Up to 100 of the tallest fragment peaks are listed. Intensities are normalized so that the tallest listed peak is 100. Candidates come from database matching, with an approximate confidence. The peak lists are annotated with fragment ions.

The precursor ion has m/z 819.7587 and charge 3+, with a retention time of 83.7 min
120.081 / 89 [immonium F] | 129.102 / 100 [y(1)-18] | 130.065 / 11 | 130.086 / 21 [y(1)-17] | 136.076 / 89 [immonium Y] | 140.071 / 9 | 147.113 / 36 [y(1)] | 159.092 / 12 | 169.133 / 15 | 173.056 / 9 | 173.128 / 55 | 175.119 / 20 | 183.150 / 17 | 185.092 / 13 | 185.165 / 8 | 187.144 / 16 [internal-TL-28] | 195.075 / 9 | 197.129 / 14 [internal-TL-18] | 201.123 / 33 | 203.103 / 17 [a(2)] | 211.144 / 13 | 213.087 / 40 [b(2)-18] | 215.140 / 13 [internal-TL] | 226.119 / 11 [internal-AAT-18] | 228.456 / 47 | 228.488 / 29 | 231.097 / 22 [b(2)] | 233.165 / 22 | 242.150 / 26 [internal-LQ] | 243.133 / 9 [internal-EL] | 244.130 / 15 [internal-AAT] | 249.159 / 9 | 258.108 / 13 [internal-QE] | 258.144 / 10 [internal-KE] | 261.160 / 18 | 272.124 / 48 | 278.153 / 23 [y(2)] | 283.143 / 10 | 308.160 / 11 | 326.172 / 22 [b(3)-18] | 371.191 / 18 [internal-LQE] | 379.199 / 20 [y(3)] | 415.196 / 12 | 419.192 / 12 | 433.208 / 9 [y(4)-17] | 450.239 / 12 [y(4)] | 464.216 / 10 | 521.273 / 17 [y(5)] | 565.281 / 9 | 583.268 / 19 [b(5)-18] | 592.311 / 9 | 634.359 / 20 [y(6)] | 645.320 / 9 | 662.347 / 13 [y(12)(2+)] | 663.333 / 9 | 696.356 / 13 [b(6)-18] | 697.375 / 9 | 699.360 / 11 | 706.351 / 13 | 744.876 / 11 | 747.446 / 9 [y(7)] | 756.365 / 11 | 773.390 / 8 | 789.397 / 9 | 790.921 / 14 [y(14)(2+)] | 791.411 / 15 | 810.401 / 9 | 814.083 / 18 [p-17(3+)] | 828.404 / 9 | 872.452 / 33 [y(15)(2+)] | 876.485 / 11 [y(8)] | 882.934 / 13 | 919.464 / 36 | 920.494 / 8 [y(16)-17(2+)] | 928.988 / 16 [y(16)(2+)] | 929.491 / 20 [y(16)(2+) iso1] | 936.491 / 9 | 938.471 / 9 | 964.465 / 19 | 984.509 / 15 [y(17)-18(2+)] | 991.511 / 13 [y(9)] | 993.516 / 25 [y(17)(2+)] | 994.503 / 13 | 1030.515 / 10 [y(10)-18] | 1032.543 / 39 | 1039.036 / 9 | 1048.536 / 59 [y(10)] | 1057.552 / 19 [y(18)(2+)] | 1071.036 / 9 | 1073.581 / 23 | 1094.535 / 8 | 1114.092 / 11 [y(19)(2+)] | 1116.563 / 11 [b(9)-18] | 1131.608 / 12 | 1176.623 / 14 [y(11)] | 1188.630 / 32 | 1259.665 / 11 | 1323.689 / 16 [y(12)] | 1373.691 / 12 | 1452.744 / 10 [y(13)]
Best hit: ETLQELYKEFKGDEILAATMK
Probability: 0.99
Alternative assignments: n/a
Molecular formula: C110H177N25O36S | Neutral mass: 2456.254 Da | Residues whose order the peaks leave open: E1-T2
Another precursor seems to contribute: DGVFLYFEDNAGVIVNNKGEMK, charge 3, m/z 820.40; its peaks: b(2) = 173.056, b(3) = 272.124, b(4) = 419.192, y(4) = 464.216, y(5) = 592.311, y(6) = 706.351, y(8) = 919.464, y(9) = 1032.543

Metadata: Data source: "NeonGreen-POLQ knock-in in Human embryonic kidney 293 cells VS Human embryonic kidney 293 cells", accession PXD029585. Derived from Homo sapiens. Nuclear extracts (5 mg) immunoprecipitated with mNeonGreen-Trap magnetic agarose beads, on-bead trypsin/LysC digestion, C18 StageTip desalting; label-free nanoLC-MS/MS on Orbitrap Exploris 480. Experimental condition: strain: HEK-293T; material: nuclear extract; extract: mNeonGreen-Trap immunoprecipitation. The proteins underwent trypsin digestion. The peptide ions were fragmented by HCD; the mass spectrometer was Orbitrap Exploris 480.